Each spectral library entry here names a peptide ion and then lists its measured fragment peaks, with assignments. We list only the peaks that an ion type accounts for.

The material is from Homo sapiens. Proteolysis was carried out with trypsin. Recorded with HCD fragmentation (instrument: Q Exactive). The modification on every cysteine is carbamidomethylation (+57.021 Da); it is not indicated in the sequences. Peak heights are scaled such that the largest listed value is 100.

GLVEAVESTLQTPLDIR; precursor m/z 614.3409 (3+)
mass 143.118 ab 41 ann a2
mass 171.113 ab 39 ann b2
mass 175.119 ab 44 ann y1
mass 270.180 ab 13 ann b3
mass 288.203 ab 100 ann y2
mass 300.155 ab 25 ann internal-VEA
mass 307.186 ab 17 ann y5^2
mass 326.172 ab 7 ann internal-PLD
mass 371.230 ab 4 ann a4
mass 399.225 ab 5 ann b4
mass 403.231 ab 7 ann y3
mass 470.260 ab 5 ann b5
mass 714.417 ab 21 ann y6
mass 824.464 ab 14 ann y7-H2O
mass 825.450 ab 7 ann y7-NH3
mass 842.471 ab 18 ann y7
mass 955.548 ab 5 ann y8
Chance of being right: 0.99

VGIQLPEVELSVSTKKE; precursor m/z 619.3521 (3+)
mass 129.102 ab 100 ann a2
mass 157.097 ab 13 ann b2
mass 270.181 ab 15 ann b3
mass 276.154 ab 26 ann y2
mass 299.172 ab 55 ann internal-GIQ
mass 326.171 ab 28 ann internal-PEV
mass 398.240 ab 19 ann b4
mass 404.250 ab 13 ann y3
mass 412.259 ab 9 ann internal-GIQL
mass 455.213 ab 25 ann internal-PEVE
mass 511.326 ab 10 ann b5
mass 568.298 ab 10 ann internal-PEVEL
mass 592.330 ab 31 ann y5
mass 673.364 ab 48 ann y12^2
mass 691.398 ab 11 ann y6
mass 737.419 ab 10 ann b7
mass 778.433 ab 34 ann y7
mass 891.515 ab 20 ann y8
mass 1020.558 ab 21 ann y9
mass 1119.627 ab 20 ann y10
mass 1248.668 ab 10 ann y11
mass 1345.720 ab 42 ann y12
Chance of being right: 0.99

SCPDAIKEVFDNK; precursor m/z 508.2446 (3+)
mass 120.081 ab 72 ann imm(F)
mass 129.102 ab 100 ann y1-H2O
mass 130.086 ab 22 ann y1-NH3
mass 131.081 ab 24 ann y2^2
mass 147.113 ab 37 ann y1
mass 220.075 ab 21 ann a2
mass 244.129 ab 13 ann y2-NH3
mass 248.070 ab 29 ann b2
mass 261.156 ab 37 ann y2
mass 284.124 ab 65 ann internal-PDA
mass 376.182 ab 11 ann y3
mass 397.207 ab 12 ann internal-PDAI
mass 523.250 ab 15 ann y4
mass 622.321 ab 9 ann y5
mass 751.361 ab 13 ann y6
mass 879.455 ab 19 ann y7
Chance of being right: 0.99